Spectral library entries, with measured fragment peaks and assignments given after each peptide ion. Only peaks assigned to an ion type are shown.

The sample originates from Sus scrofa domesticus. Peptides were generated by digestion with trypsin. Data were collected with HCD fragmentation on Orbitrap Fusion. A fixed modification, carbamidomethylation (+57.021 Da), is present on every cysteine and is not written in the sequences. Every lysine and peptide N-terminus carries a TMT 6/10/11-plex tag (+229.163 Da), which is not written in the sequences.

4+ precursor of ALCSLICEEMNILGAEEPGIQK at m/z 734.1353
	133.043[117] "Imm-C(cam)"
	155.081[236] "internal-PG"
	230.170[397] "intact tag"
	241.082[113] "internal-EE-H2O"
	246.090[104] "internal-MN"
	259.092[205] "internal-EE"
	290.080[216] "internal-CE"
	376.275[1000] "y1"
	386.250[578] "y5++"
	414.291[118] "b2"
	419.123[328] "internal-CEE"
	487.308[175] "y2-NH3"
	504.334[954] "y2"
	574.321[198] "b3"
	617.417[129] "y3"
	643.344[158] "b4-H2O"
	661.353[504] "b4"
	674.439[361] "y4"
	746.440[162] "a5"
	756.423[112] "b5-H2O"
	771.492[808] "y5"
	774.437[928] "b5"
	887.521[876] "b6"
	1047.551[165] "b7"
Conf.: almost certain

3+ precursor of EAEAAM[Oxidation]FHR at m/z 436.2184
	102.055[207] "Imm-E"
	110.071[1000] "Imm-H"
	112.087[139] "Imm-R-NH3"
	156.592[110] "y2++"
	158.092[161] "y1-NH3"
	175.119[915] "y1"
	230.126[127] "y3++"
	230.170[914] "intact tag"
	285.134[144] "internal-FH"
	295.151[146] "y2-NH3"
	312.177[248] "y2"
	331.217[215] "a1"
	359.212[457] "b1"
	402.255[243] "a2"
	430.250[570] "b2"
	459.245[236] "y3"
	531.296[124] "a3"
	542.283[292] "y4-CH4SO"
	559.292[813] "b3"
	613.320[114] "y5-CH4SO"
	630.329[574] "b4"
	701.366[153] "b5"
Conf.: almost certain

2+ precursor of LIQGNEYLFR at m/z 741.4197
	120.081[192] "Imm-F"
	136.076[213] "Imm-Y"
	158.092[57] "y1-NH3"
	175.119[267] "y1"
	230.170[1000] "intact tag"
	305.161[80] "y2-NH3"
	315.259[247] "a1"
	343.254[425] "b1"
	428.344[55] "a2"
	456.338[202] "b2"
	584.397[97] "b3"
	598.335[110] "y4"
	755.461[96] "b5"
	856.509[59] "a6"
	884.503[240] "b6"
	898.442[113] "y7"
	1009.474[59] "y8-NH3"
	1026.501[109] "y8"
	1047.567[141] "b7"
	1139.587[176] "y9"
Conf.: almost certain

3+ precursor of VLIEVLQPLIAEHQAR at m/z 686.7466
	101.071[105] "Imm-Q"
	110.071[119] "Imm-H"
	175.119[197] "y1"
	230.170[707] "intact tag"
	329.238[125] "b1"
	442.322[209] "b2"
	511.273[183] "y4"
	555.407[233] "b3"
	684.448[1000] "b4"
	711.353[285] "y6"
	783.517[591] "b5"
	824.437[227] "y7"
	896.600[165] "b6"
	1034.572[526] "y9"
Conf.: almost certain